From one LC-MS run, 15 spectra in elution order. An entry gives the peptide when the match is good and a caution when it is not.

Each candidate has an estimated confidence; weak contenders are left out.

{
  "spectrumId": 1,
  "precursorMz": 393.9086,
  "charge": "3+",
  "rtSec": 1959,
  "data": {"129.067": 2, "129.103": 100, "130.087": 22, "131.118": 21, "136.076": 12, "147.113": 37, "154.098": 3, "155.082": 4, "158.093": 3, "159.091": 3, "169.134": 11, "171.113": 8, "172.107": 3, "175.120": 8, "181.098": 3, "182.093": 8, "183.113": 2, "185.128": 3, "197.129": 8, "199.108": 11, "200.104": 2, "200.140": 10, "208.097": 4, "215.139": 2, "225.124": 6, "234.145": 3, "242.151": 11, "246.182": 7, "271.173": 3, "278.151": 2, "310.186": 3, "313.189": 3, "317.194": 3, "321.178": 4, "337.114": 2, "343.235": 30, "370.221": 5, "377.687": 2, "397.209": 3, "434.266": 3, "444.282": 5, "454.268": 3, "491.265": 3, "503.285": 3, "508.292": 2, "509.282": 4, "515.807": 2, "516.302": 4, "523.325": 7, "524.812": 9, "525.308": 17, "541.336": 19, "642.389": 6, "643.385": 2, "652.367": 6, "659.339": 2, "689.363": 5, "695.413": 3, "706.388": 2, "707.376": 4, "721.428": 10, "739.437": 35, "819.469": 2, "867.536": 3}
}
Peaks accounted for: 147.113 = y1, 246.182 = y2, 343.235 = y3, 444.282 = y4, 541.336 = y5, 271.173 = y5^2, 642.389 = y6, 739.437 = y7, 370.221 = y7^2, 867.536 = y8, 434.266 = y8^2, 242.151 = b2, 313.189 = b3, 129.103 = y1-H2O, 130.087 = y1-NH3, 523.325 = y5-H2O, 721.428 = y7-H2O, 524.812 = y10-H2O^2, 525.308 = y10-NH3^2, 225.124 = b2-NH3, 819.469 = b8-H2O, 169.134 = internal-PV-CO, 171.113 = internal-PT-CO, 172.107 = internal-QA-CO, 181.098 = internal-PT-H2O, 197.129 = internal-PV, 199.108 = internal-PT, 200.104 = internal-QA, 200.140 = internal-AK, 397.209 = internal-PTPT
Rank 1: LQAKPTPTPVK - 75%; alternatively another sequence or form - 25%
Neutral mass: 1178.704 Da

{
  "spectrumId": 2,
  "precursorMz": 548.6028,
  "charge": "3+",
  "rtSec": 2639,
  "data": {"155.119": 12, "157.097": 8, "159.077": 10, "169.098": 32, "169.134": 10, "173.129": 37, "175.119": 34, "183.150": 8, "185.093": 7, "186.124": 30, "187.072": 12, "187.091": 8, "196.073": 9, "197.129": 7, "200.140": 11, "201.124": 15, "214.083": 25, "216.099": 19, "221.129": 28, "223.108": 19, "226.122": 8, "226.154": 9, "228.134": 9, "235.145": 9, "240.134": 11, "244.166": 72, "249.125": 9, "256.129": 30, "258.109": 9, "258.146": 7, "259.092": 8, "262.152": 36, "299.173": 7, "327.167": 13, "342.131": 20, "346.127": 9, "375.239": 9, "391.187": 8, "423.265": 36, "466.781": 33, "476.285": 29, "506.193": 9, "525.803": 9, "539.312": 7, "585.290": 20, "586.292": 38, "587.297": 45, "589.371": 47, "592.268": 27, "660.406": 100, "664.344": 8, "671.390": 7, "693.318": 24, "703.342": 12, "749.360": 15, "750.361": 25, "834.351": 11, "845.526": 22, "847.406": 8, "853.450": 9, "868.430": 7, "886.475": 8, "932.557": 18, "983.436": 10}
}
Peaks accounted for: 175.119 = y1, 262.152 = y2, 592.268 = y6, 693.318 = y7
Rank 1: M(+15.99)SIKPQTFTGGTDSR picked at isotope +2 - 40%; alternatively another sequence or form - 60%
Neutral mass: 1642.787 Da (M+2 peak)

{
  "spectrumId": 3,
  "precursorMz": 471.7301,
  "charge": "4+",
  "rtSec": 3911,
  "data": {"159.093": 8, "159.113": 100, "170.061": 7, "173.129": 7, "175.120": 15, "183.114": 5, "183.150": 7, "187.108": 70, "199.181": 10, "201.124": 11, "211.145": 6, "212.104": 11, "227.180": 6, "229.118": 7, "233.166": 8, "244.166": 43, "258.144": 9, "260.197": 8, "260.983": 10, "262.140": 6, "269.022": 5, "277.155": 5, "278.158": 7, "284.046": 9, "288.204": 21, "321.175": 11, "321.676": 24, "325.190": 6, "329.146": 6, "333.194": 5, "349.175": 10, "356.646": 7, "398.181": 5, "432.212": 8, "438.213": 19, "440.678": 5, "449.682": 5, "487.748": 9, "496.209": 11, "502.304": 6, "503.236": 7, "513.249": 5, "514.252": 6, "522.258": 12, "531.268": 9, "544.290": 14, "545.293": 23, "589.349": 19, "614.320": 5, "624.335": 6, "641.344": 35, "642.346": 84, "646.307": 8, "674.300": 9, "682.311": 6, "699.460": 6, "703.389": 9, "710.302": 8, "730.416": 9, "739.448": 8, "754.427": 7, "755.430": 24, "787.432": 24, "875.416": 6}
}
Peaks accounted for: 262.140 = y2, 349.175 = y3, 496.209 = y4, 710.302 = y6, 229.118 = b2, 503.236 = b4, 875.416 = b7, 438.213 = b7^2, 487.748 = b8^2, 531.268 = b9^2, 432.212 = y4-CH4SO, 646.307 = y6-CH4SO, 522.258 = b9-H2O^2, 201.124 = a2
Rank 1: LN(+0.98)HHPFQVSIDVM(+15.99)SDK - 85%; alternatively another sequence or form - 15%
Modified residues: deamidation on N2 and oxidation on M13
Monoisotopic mass: 1882.8883 Da
Neutral mass: 1882.891 Da

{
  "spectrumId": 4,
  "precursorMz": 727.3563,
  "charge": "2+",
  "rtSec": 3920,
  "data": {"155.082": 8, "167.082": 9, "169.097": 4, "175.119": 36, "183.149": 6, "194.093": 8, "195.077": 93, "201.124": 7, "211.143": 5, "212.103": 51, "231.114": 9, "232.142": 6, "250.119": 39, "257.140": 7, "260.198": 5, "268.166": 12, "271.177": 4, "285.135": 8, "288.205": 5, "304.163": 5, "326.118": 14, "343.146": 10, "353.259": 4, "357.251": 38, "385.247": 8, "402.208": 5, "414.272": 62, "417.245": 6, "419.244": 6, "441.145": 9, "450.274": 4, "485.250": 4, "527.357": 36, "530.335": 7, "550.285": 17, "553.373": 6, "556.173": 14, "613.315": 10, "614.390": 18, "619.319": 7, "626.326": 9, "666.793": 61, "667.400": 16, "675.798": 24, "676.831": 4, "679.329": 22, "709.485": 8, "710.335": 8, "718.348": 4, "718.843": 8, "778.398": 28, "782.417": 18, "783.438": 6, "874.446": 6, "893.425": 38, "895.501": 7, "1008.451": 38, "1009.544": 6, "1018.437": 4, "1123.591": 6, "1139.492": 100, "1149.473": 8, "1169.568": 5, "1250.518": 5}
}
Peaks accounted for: 175.119 = y1, 304.163 = y2, 417.245 = y3, 530.335 = y4, 667.400 = y5, 782.417 = y6, 895.501 = y7, 1009.544 = y8, 1123.591 = y9, 619.319 = y10^2, 676.831 = y11^2, 718.348 = prec-H2O^2, 718.843 = prec-NH3^2
Rank 1: TN(+0.98)NNNIDHLLER - 85%; alternatively another sequence or form - 15%
Modified residues: deamidation on N2
Monoisotopic mass: 1452.6957 Da
Taxon: Bombyx mori
Neutral mass: 1452.698 Da

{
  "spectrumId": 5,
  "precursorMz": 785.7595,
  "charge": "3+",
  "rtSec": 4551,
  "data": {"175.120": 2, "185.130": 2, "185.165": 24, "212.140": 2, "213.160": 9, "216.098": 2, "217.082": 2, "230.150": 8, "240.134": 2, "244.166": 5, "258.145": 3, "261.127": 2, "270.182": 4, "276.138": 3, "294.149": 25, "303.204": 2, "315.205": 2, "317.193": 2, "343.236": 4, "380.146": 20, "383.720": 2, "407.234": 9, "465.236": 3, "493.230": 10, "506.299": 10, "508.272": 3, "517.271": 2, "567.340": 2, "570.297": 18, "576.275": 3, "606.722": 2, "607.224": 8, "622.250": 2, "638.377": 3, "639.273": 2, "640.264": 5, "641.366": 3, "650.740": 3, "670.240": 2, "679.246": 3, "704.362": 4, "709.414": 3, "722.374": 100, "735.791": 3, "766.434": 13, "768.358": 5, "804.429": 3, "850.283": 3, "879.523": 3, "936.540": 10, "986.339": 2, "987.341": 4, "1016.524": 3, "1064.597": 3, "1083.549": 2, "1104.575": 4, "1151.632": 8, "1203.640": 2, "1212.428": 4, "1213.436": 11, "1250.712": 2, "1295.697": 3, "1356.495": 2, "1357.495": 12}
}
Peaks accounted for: 175.120 = y1, 317.193 = y3, 567.340 = y5, 638.377 = y6, 709.414 = y7, 766.434 = y8, 383.720 = y8^2, 879.523 = y9, 936.540 = y10, 1064.597 = y11, 1151.632 = y12, 1250.712 = y13, 258.145 = b2, 641.366 = b6, 804.429 = b7, 517.271 = b9^2, 1104.575 = b10, 1203.640 = b11, 240.134 = b2-H2O, 1016.524 = b9-NH3, 508.272 = b9-H2O^2, 230.150 = a2
Rank 1: KEAAQIYQTAVSQGIGAAHIAAR picked at isotope +1 - 99%
Modified residues: none
Monoisotopic mass: 2353.2502 Da
Neutral mass: 2354.257 Da (M+1 peak)

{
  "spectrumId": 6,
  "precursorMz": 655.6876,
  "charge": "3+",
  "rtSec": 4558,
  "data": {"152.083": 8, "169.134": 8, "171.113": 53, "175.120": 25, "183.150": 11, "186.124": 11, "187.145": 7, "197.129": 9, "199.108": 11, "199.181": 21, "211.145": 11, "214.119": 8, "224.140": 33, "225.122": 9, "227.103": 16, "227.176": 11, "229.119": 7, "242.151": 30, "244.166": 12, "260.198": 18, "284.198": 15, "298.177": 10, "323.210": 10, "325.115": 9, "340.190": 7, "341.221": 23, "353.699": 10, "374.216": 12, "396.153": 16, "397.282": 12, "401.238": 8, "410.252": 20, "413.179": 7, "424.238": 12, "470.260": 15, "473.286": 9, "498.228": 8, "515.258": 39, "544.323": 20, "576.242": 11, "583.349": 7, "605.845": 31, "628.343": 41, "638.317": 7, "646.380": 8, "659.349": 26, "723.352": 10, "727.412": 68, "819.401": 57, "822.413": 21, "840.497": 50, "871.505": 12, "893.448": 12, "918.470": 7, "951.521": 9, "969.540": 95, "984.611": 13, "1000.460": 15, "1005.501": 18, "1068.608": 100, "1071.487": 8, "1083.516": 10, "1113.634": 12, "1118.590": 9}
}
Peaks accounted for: 244.166 = y2, 819.401 = y7, 918.470 = y8, 1005.501 = y9, 1118.590 = y10, 396.153 = b3, 424.238 = b7^2, 152.083 = a1
Rank 1: (+42.01)-HDTKPLIISVPNSNYPK - 35%; alternatively another sequence or form - 65%
Neutral mass: 1964.041 Da

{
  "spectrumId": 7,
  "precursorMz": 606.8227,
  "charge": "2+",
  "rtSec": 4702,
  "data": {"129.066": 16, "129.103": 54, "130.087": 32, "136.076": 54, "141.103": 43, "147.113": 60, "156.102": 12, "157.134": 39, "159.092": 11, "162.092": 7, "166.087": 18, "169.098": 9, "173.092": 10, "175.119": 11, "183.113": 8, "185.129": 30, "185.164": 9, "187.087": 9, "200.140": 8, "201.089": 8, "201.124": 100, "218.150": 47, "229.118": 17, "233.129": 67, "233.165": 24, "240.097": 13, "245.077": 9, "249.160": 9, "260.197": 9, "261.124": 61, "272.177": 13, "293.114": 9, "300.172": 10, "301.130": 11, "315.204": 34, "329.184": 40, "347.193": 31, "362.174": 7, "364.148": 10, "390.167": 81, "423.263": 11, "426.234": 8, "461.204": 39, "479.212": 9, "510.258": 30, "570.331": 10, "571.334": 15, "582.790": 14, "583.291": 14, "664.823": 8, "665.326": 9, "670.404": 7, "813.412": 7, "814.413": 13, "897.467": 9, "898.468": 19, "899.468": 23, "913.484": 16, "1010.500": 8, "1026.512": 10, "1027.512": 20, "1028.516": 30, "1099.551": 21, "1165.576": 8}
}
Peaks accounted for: 147.113 = y1, 260.197 = y2, 423.263 = y3, 570.331 = y4, 898.468 = y7, 1027.512 = y8, 185.129 = b2, 129.103 = y1-H2O, 130.087 = y1-NH3, 157.134 = a2, 362.174 = internal-DVF, 136.076 = immonium Y, 571.334 = y4+i, 899.468 = y7+i, 1028.516 = y8+i
Rank 1: IAENDVFYIK picked at isotope +1 - 99%
Modified residues: none
Monoisotopic mass: 1210.6234 Da
Neutral mass: 1211.631 Da (M+1 peak)

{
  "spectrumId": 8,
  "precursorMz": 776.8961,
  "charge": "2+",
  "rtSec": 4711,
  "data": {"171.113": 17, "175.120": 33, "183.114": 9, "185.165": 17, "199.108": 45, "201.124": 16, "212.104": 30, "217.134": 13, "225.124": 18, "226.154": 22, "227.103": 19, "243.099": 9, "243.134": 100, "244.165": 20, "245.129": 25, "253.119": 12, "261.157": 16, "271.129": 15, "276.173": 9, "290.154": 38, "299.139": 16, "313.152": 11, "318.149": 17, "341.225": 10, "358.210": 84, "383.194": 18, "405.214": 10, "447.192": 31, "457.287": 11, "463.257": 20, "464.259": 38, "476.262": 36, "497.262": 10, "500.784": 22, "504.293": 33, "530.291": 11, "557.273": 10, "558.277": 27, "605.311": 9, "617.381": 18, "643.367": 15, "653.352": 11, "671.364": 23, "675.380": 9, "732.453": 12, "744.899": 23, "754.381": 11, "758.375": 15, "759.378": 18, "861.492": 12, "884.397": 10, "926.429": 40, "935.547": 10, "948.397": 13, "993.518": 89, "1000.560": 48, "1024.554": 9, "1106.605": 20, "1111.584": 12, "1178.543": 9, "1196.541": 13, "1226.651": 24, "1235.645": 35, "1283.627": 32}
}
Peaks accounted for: 175.120 = y1, 476.262 = y4, 605.311 = y5, 993.518 = y8, 497.262 = y8^2, 1106.605 = y9, 1235.645 = y10, 318.149 = b2, 447.192 = b3, 383.194 = b3-CH4SO, 290.154 = a2, 744.899 = prec-CH4SO^2
Rank 1: (+57.02)-M(+15.99)IELPYKEPGFR - 50%; alternatively another sequence or form - 50%
Neutral mass: 1551.778 Da

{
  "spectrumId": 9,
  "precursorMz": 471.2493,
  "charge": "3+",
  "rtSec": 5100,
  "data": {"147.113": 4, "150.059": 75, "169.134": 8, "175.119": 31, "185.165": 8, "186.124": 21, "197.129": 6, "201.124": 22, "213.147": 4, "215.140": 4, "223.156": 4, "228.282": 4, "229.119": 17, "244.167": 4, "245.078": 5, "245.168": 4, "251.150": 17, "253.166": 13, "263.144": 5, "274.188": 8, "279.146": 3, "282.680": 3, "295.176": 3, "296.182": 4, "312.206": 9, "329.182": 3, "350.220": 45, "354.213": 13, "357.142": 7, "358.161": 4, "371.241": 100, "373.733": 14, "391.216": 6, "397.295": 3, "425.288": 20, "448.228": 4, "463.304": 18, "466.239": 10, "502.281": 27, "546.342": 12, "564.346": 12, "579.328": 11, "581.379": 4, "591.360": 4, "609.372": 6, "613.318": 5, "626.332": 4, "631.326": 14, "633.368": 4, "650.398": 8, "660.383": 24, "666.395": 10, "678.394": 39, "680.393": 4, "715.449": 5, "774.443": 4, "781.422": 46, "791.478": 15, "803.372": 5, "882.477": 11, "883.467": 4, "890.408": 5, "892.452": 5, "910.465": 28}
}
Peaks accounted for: 175.119 = y1, 274.188 = y2, 371.241 = y3, 186.124 = y3^2, 502.281 = y4, 631.326 = y5, 803.372 = y7, 890.408 = y8, 312.206 = b2, 425.288 = b3, 213.147 = b3^2, 609.372 = b5, 666.395 = b6, 781.422 = b7, 391.216 = b7^2, 910.465 = b8, 354.213 = y3-NH3, 613.318 = y5-H2O, 295.176 = b2-NH3, 591.360 = b5-H2O, 296.182 = b5-H2O^2, 892.452 = b8-H2O, 397.295 = a3, 581.379 = a5, 169.134 = internal-PV-CO, 197.129 = internal-PV, 245.078 = internal-DE, 357.142 = internal-PSGD
Rank 1: (+42.01)-IRLPSGDEMPVR - 85%; alternatively another sequence or form - 15%
Modified residues: acetylation on the N-terminus
Monoisotopic mass: 1410.7289 Da
Neutral mass: 1410.726 Da

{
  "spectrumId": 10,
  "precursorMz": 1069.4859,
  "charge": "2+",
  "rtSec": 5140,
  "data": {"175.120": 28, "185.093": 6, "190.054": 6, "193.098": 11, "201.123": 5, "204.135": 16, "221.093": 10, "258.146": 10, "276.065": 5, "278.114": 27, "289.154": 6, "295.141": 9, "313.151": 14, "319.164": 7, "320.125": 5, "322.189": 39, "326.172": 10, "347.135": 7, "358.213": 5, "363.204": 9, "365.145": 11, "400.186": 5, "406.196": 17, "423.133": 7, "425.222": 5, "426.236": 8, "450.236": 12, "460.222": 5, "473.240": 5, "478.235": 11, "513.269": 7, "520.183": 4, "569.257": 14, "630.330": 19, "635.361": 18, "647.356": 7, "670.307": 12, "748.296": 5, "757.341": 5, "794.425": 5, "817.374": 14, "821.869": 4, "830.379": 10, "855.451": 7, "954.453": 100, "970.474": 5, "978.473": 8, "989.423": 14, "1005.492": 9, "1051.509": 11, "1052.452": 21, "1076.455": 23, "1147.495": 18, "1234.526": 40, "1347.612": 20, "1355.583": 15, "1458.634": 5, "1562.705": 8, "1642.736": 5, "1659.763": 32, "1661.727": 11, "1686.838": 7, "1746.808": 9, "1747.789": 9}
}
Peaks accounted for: 204.135 = y2, 319.164 = y3, 406.196 = y4, 569.257 = y5, 670.307 = y6, 817.374 = y7, 989.423 = y9, 1076.455 = y10, 1147.495 = y11, 1234.526 = y12, 1347.612 = y13, 1562.705 = y15, 1659.763 = y16, 830.379 = y16^2, 1746.808 = y17, 221.093 = b2, 278.114 = b3, 478.235 = b5, 1458.634 = y14-NH3, 1642.736 = y16-NH3, 821.869 = y16-NH3^2, 460.222 = b5-H2O, 193.098 = a2, 450.236 = a5, 185.093 = internal-SP, 201.123 = internal-LS, 258.146 = internal-GLS, 295.141 = internal-PSQ-H2O, 313.151 = internal-PSQ, 320.125 = internal-GDF, 400.186 = internal-SPSQ, 426.236 = internal-PSQL, 513.269 = internal-PSQLS
Rank 1: GYGLSPSQLSASGDFTYSDGK picked at isotope +1 - 90%
Modified residues: none
Monoisotopic mass: 2135.9647 Da
Neutral mass: 2136.957 Da (M+1 peak)

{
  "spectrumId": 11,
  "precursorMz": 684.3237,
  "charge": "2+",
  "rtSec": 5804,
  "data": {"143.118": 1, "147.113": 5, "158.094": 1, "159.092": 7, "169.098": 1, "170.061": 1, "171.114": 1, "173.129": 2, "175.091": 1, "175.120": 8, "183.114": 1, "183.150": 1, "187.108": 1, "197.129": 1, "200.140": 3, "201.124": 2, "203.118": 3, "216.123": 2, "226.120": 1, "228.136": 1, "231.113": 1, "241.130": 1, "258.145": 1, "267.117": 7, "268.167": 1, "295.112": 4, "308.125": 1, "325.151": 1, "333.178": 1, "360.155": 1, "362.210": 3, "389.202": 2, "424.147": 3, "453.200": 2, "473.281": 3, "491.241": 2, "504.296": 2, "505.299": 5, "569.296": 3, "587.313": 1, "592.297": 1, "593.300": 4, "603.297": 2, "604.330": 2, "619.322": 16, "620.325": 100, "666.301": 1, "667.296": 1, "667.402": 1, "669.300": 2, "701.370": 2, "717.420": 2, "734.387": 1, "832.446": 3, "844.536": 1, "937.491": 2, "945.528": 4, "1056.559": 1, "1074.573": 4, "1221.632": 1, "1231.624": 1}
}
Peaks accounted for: 147.113 = y1, 473.281 = y4, 587.313 = y5, 734.387 = y6, 569.296 = y5-H2O, 159.092 = immonium W
Rank 1: WGENFFNPQTK - 70%; alternatively another sequence or form - 30%
Neutral mass: 1366.633 Da

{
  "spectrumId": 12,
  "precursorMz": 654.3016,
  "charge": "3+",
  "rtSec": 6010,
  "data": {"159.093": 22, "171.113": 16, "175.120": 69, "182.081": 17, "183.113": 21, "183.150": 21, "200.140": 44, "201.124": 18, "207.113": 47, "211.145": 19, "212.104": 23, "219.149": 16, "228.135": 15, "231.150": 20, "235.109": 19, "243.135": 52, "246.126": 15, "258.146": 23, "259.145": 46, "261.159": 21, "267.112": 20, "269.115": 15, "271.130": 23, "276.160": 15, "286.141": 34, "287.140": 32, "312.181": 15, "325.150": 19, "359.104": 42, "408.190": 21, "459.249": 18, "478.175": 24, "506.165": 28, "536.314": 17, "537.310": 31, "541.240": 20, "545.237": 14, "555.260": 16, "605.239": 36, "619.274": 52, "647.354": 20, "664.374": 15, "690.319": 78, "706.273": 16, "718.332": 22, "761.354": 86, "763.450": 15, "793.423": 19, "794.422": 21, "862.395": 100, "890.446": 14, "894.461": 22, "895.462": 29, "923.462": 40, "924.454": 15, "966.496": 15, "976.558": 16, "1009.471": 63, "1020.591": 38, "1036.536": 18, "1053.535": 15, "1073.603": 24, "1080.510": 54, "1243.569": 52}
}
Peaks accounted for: 175.120 = y1, 312.181 = y2, 459.249 = y3, 619.274 = y4, 690.319 = y5, 761.354 = y6, 862.395 = y7, 1009.471 = y8, 1080.510 = y9, 1243.569 = y10, 325.150 = b4, 718.332 = b7, 408.190 = b5-CH4SO, 555.260 = b6-CH4SO, 183.113 = a2, 359.104 = internal-N(-17.03)GGM(+15.99)
Rank 1: IN(-17.03)GGM(+15.99)FVYAFTAAC(+57.02)FHR - 30%; alternatively another sequence or form - 70%
Neutral mass: 1959.883 Da

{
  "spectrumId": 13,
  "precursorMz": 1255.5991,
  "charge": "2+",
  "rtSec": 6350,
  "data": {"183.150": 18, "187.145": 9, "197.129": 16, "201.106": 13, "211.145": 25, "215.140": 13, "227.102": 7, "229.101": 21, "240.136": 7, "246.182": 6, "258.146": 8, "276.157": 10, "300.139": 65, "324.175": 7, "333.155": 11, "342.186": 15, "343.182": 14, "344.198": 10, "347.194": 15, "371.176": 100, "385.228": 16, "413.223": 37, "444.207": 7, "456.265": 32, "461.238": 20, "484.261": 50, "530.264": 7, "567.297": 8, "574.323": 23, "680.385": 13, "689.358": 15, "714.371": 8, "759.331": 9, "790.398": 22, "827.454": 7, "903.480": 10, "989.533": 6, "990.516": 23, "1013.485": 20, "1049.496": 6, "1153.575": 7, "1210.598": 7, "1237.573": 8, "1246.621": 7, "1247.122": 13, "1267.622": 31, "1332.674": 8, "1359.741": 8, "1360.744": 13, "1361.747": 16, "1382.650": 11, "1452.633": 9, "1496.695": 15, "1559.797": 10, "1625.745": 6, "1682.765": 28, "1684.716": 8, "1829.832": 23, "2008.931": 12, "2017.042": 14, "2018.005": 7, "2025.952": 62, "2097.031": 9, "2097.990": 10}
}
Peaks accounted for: 276.157 = y2, 347.194 = y3, 461.238 = y4, 574.323 = y5, 790.398 = y7, 903.480 = y8, 990.516 = y9, 1153.575 = y10, 1210.598 = y11, 1267.622 = y12, 1382.650 = y13, 1496.695 = y14, 1625.745 = y15, 1682.765 = y16, 1829.832 = y17, 2025.952 = y19, 1013.485 = y19^2, 211.145 = b2, 342.186 = b3, 413.223 = b4, 484.261 = b5, 680.385 = b7, 827.454 = b8, 258.146 = y2-H2O, 444.207 = y4-NH3, 2008.931 = y19-NH3, 324.175 = b3-H2O, 183.150 = a2, 385.228 = a4, 456.265 = a5, 187.145 = internal-LT-CO, 197.129 = internal-PV, 201.106 = internal-PM-CO, 215.140 = internal-LT, 229.101 = internal-PM, 240.136 = internal-AAP, 300.139 = internal-PMA, 344.198 = internal-PVF, 371.176 = internal-PMAA, 530.264 = internal-PVFGE, 567.297 = internal-PMAAPV
Rank 1: IPMAAPVFGENN(+0.98)GGYSLTDLNAEK picked at isotope +1 - 90%
Modified residues: deamidation on N12
Monoisotopic mass: 2508.1843 Da
Neutral mass: 2509.184 Da (M+1 peak)

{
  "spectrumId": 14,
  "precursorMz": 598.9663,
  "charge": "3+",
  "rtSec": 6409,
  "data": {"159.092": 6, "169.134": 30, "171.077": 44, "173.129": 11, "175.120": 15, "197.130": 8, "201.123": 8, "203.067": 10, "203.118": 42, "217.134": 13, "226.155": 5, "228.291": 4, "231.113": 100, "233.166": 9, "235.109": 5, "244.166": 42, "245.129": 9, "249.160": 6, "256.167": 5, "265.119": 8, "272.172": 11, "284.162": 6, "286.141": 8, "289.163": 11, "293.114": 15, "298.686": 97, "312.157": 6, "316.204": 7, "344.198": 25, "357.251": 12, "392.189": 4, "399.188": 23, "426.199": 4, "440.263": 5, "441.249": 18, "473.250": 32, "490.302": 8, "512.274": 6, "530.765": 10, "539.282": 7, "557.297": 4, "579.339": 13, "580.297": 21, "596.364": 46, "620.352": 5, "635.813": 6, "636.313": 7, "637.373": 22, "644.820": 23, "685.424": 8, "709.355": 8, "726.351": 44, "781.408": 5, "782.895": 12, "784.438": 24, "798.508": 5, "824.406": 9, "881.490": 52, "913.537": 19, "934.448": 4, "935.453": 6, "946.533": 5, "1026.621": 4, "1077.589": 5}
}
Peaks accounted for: 175.120 = y1, 272.172 = y2, 596.364 = y5, 298.686 = y5^2, 473.250 = y8^2, 530.765 = y9^2, 580.297 = y10^2, 644.820 = y11^2, 726.351 = y12^2, 782.895 = y13^2, 231.113 = b2, 344.198 = b3, 579.339 = y5-NH3, 635.813 = y11-H2O^2, 203.118 = a2, 316.204 = a3, 203.067 = internal-SD, 235.109 = internal-FS, 265.119 = internal-YE-CO, 293.114 = internal-YE, 636.313 = y11-H2O^2+i
Rank 1: (+26.02)-FGLYEVDFSDPARPR - 80%; alternatively another sequence or form - 20%
Neutral mass: 1793.877 Da

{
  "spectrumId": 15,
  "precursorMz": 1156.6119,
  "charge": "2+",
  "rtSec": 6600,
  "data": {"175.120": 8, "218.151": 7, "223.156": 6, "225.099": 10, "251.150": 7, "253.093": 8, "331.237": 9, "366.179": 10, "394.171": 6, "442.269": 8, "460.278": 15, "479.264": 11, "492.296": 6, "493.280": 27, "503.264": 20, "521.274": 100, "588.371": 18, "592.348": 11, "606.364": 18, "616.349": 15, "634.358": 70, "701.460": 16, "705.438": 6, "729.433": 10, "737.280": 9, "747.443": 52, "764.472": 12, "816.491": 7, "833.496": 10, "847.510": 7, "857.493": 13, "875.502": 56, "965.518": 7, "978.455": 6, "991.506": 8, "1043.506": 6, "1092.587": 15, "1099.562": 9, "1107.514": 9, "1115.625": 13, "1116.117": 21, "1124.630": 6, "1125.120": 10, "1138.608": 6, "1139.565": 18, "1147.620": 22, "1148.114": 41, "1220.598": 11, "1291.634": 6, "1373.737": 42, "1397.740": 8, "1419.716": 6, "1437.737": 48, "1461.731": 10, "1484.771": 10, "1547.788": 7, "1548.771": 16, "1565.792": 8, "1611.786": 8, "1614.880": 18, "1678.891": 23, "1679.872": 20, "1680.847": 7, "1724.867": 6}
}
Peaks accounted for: 218.151 = y2, 331.237 = y3, 460.278 = y4, 588.371 = y5, 701.460 = y6, 816.491 = y7, 1092.587 = y9, 1437.737 = y12, 1565.792 = y13, 1678.891 = y14, 521.274 = b4, 634.358 = b5, 747.443 = b6, 875.502 = b7, 1611.786 = b13, 1724.867 = b14, 991.506 = b16^2, 442.269 = y4-H2O, 1373.737 = y12-CH4SO, 1419.716 = y12-H2O, 1547.788 = y13-H2O, 1548.771 = y13-NH3, 1614.880 = y14-CH4SO, 503.264 = b4-H2O, 616.349 = b5-H2O, 729.433 = b6-H2O, 857.493 = b7-H2O, 493.280 = a4, 606.364 = a5, 847.510 = a7, 1147.620 = prec-H2O^2, 1148.114 = prec-NH3^2, 223.156 = internal-HI-CO, 225.099 = internal-DH-CO, 251.150 = internal-HI, 253.093 = internal-DH, 366.179 = internal-LDH, 479.264 = internal-LDHI, 492.296 = internal-HILQ, 737.280 = internal-PTM(+15.99)FED
Rank 1: (+42.01)-LLDHILQPTM(+15.99)FEDIKEIAK - 80%; alternatively another sequence or form - 20%
Neutral mass: 2311.209 Da

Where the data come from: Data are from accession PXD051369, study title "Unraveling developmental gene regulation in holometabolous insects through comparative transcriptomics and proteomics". organism=Bombyx mori. The sample: material: whole animal; time: pupa, day 3 post-pupation; stage: pupa. Digestion protease: trypsin. Tandem mass spectra were obtained on Orbitrap Exploris 480 by means of HCD fragmentation.